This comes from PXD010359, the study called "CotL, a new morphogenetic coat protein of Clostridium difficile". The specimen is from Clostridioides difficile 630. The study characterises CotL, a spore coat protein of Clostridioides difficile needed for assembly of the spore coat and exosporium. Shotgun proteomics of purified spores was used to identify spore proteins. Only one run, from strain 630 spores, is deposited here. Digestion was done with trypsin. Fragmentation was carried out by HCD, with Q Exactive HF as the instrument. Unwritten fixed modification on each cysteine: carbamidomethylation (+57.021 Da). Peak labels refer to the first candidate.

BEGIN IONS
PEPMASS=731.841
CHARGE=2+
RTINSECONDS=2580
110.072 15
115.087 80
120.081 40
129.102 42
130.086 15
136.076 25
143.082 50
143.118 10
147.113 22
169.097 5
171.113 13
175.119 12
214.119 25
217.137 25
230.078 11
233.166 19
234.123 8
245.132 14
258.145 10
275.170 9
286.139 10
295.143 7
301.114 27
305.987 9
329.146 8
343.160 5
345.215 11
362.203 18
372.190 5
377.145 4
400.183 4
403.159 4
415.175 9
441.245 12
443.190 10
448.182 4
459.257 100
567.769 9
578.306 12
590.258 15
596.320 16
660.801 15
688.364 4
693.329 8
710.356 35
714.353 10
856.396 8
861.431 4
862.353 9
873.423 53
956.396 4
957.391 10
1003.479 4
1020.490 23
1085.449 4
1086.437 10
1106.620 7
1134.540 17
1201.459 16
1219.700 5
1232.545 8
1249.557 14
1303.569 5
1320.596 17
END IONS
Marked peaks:
mz,ion
110.072,immonium H
115.087,a1+
120.081,immonium F
129.102,y1-H2O+
130.086,y1-NH3+
136.076,immonium Y
143.082,b1+
147.113,y1+
214.119,b2+
230.078,internal DN
258.145,y2-NH3+
275.170,y2+
301.114,internal ADN
329.146,b3+
362.203,y3+
377.145,internal DNF
415.175,internal YNH
441.245,y4-H2O+
443.190,b4+
448.182,internal ADNF
459.257,y4+
567.769,y9++
578.306,y5-H2O+
590.258,b5+
596.320,y5+
660.801,y11++
693.329,y6-NH3+
710.356,y6+
856.396,y7-NH3+
873.423,y7+
1020.490,y8+
1134.540,y9+
1232.545,y10-NH3+
1249.557,y10+
1303.569,y11-NH3+
1320.596,y11+
Likeliest peptide: (carb)-VADNFYNHPSQK 90%
Modified residues: carbamylation on the N-terminus
Theoretical neutral mass: 1461.6637 Da
Protein: UDP-N-acetylmuramoyl-L-alanyl-D-glutamate--2,6-diaminopimelate ligase (murE, Q182Z8)
Location: 90-101
Organism: Clostridioides difficile
Residues the ladder does not order: none